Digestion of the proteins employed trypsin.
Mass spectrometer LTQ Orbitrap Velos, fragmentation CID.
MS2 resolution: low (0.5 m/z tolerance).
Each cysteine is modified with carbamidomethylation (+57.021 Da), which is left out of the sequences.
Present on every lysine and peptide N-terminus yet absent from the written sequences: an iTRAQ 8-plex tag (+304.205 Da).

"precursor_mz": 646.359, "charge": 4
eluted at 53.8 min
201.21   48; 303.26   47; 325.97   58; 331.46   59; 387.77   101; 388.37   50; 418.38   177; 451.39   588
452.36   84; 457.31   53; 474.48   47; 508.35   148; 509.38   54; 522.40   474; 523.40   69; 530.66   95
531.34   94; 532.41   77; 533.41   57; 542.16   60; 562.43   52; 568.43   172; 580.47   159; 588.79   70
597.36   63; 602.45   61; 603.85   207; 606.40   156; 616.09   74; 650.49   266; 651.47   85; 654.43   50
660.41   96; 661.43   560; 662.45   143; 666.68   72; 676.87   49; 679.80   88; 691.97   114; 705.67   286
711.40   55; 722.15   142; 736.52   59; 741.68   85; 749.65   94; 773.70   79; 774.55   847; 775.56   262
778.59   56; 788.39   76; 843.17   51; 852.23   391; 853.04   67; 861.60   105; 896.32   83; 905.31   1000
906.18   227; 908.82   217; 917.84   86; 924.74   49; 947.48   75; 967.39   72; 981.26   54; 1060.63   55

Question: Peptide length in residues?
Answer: It contains 17 residues.

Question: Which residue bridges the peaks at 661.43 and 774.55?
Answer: Measured gap 113.12 versus residue mass 113.08: a match to leucine or isoleucine (L/I).

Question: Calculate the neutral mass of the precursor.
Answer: 2581.407 Da, which is the difference m/z − 1.00728 multiplied by 4.

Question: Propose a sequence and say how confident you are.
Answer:
1) INELPTEETEIM(ox)IVQAK (confidence 0.99)

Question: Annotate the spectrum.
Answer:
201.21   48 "n/a"; 303.26   47 "n/a"; 325.97   58 "y3(2+)"; 331.46   59 "n/a"; 387.77   101 "b4(2+)"; 388.37   50 "n/a"; 418.38   177 "b1"; 451.39   588 "y1"
452.36   84 "y1 M+1"; 457.31   53 "n/a"; 474.48   47 "n/a"; 508.35   148 "n/a"; 509.38   54 "n/a"; 522.40   474 "y2"; 523.40   69 "y2 M+1"; 530.66   95 "n/a"
531.34   94 "n/a"; 532.41   77 "n/a"; 533.41   57 "n/a"; 542.16   60 "n/a"; 562.43   52 "n/a"; 568.43   172 "n/a"; 580.47   159 "n/a"; 588.79   70 "n/a"
597.36   63 "n/a"; 602.45   61 "n/a"; 603.85   207 "n/a"; 606.40   156 "n/a"; 616.09   74 "b8(2+)"; 650.49   266 "y3"; 651.47   85 "y3 M+1"; 654.43   50 "n/a"
660.41   96 "n/a"; 661.43   560 "b3"; 662.45   143 "b3 M+1"; 666.68   72 "n/a"; 676.87   49 "y9(2+)"; 679.80   88 "n/a"; 691.97   114 "n/a"; 705.67   286 "n/a"
711.40   55 "n/a"; 722.15   142 "b10-H2O(2+)"; 736.52   59 "n/a"; 741.68   85 "y10(2+)"; 749.65   94 "y4"; 773.70   79 "n/a"; 774.55   847 "b4"; 775.56   262 "b4 M+1"
778.59   56 "b11-H2O(2+)"; 788.39   76 "n/a"; 843.17   51 "n/a"; 852.23   391 "b12-H2O(2+)"; 853.04   67 "n/a"; 861.60   105 "n/a"; 896.32   83 "n/a"; 905.31   1000 "y13(2+)"
906.18   227 "n/a"; 908.82   217 "b13-H2O(2+)"; 917.84   86 "b13(2+)"; 924.74   49 "n/a"; 947.48   75 "n/a"; 967.39   72 "n/a"; 981.26   54 "n/a"; 1060.63   55 "n/a"